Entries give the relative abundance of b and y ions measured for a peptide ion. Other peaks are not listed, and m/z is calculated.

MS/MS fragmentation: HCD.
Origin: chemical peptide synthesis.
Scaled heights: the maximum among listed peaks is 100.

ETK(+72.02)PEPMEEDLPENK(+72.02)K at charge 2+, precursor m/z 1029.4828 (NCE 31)
147.113[11%] (y1)
231.098[14%] (b2)
347.229[15%] (y2)
431.214[70%] (b3)
461.272[9%] (y3)
528.266[1%] (b4)
587.285[3%] (y9^2)
590.314[3%] (y4)
657.309[7%] (b5)
687.367[100%] (y5)
701.332[92%] (y11^2)
765.853[6%] (y12^2)
814.380[38%] (y13^2)
885.402[3%] (b7)
914.438[25%] (y14^2)
915.478[9%] (y7)
1044.521[12%] (y8)
1143.487[6%] (b9)
1173.563[27%] (y9)
1304.604[2%] (y10)
1401.657[82%] (y11)
1627.752[68%] (y13)
1827.868[6%] (y14)

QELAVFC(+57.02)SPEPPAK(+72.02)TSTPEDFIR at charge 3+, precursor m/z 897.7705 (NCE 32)
175.119[43%] (y1)
258.108[7%] (b2)
288.203[48%] (y2)
371.193[10%] (b3)
388.701[3%] (y6^2)
435.271[16%] (y3)
442.230[10%] (b4)
533.264[1%] (y9^2)
541.298[11%] (b5)
550.298[7%] (y4)
679.341[3%] (y5)
688.366[3%] (b6)
717.367[7%] (y12^2)
765.894[100%] (y13^2)
776.394[35%] (y6)
830.415[1%] (y14^2)
848.397[5%] (b7)
877.441[11%] (y7)
878.941[2%] (y15^2)
922.457[2%] (y16^2)
964.473[19%] (y8)
1065.521[30%] (y9)
1259.096[1%] (b22^2)
1265.637[10%] (y10)
1336.674[2%] (y11)
1433.727[7%] (y12)
1530.780[6%] (y13)

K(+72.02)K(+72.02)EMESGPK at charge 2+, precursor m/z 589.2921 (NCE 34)
147.113[6%] (y1)
244.166[15%] (y2)
301.187[14%] (y3)
331.165[1%] (b4^2)
388.219[26%] (y4)
401.239[20%] (b2)
489.234[3%] (y8^2)
517.262[11%] (y5)
530.282[15%] (b3)
648.302[27%] (y6)
661.323[3%] (b4)
777.345[100%] (y7)
790.365[1%] (b5)
877.397[1%] (b6)
934.419[1%] (b7)
977.461[51%] (y8)

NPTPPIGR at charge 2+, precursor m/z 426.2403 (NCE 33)
175.119[26%] (y1)
212.103[24%] (b2)
221.642[4%] (y4^2)
232.140[13%] (y2)
270.169[32%] (y5^2)
313.151[5%] (b3)
320.692[1%] (y6^2)
345.224[6%] (y3)
369.219[1%] (y7^2)
442.277[51%] (y4)
539.330[100%] (y5)
640.378[14%] (y6)
737.430[1%] (y7)

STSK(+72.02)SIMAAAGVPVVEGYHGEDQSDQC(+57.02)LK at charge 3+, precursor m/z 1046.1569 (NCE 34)
147.113[100%] (y1)
189.087[31%] (b2)
563.267[34%] (b5)
1130.034[76%] (b22^2)